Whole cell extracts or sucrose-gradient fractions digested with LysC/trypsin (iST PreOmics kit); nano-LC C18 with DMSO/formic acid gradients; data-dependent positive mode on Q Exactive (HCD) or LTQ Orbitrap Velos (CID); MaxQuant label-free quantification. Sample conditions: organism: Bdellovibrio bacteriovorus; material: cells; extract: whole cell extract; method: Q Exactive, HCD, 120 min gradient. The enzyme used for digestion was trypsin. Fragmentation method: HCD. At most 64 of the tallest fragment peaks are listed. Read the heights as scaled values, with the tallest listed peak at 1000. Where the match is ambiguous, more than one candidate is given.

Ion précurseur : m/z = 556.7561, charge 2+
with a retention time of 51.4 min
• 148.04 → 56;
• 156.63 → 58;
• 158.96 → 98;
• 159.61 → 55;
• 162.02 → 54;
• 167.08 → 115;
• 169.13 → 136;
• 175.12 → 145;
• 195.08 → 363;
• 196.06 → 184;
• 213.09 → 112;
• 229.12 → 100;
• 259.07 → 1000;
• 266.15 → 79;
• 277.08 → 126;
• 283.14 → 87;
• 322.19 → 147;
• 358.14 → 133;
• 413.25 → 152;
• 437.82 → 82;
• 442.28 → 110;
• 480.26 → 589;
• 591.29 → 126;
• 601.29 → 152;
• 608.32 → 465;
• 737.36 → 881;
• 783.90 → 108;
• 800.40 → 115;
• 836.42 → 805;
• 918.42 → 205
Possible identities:
* EM[+15.9949]VEQGTFR - 99%
Share of listed intensity explained: 68%
Peak labels:
- 175.12: y1
- 213.09: b2-CH4SO
- 229.12: internal VE
- 259.07: b2-H2O
- 277.08: b2
- 322.19: y2
- 358.14: b3-H2O
- 480.26: y4
- 591.29: y5-NH3
- 608.32: y5
- 737.36: y6
- 836.42: y7